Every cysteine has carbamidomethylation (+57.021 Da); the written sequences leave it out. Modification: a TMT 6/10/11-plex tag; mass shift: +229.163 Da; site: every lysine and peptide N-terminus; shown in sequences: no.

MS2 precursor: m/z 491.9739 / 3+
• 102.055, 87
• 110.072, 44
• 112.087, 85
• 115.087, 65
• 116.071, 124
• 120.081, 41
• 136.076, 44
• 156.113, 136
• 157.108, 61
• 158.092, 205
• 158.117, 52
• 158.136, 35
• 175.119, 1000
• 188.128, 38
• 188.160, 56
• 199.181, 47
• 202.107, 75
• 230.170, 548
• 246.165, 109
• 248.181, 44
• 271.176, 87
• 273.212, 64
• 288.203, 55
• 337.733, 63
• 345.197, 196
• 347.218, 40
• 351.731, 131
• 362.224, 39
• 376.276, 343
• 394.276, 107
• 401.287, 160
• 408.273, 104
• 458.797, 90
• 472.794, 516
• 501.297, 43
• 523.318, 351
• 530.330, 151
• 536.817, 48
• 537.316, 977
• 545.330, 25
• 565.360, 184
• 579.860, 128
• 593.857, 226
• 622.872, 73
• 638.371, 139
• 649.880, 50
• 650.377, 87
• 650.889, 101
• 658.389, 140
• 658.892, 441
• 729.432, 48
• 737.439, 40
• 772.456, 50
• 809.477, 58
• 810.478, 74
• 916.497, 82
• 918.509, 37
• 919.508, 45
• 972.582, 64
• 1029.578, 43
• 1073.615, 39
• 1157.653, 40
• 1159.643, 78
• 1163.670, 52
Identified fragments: imm(E) 102.055 | imm(R-NH3) 112.087 | y1-H2O 157.108 | y1-NH3 158.092 | y1 175.119 | cleaved tag 230.170 | y2-NH3 271.176 | y2 288.203 | b1 345.197 | b2²⁺ 351.731 | y3 401.287 | b3²⁺ 408.273 | b4²⁺ 472.794 | y4 530.330 | b5²⁺ 537.316 | y7²⁺ 565.360 | b6²⁺ 593.857 | internal KLEE 729.432 | y6 772.456 | b5 1073.615
Sequences that fit:
* DKLEEILR, tentative, 50%
* DKLEELIR, tentative, 50%
Leucine and isoleucine cannot be told apart here.
Neutral mass: 1472.900 Da

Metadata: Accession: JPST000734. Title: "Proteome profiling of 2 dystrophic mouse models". Sample source (organism): Mus musculus. Muscle cryosections lysed in SDS, filter-aided digestion with trypsin, TMT10plex labelling, IPG-IEF pH 3.7-4.9 peptide fractionation; nanoLC C18 with DMSO/formic acid gradient, Q Exactive data-dependent top-5 HCD. Sample conditions: strain: C57BL/6 background; material: tibialis anterior muscle; health: mixed: healthy and Duchenne muscular dystrophy models; multiplexed genotypes: wild type, mdx, mdx52 (3 mice each); fraction: IEF fraction 56. The sample was digested using trypsin. Instrument: Q Exactive (fragmentation by HCD).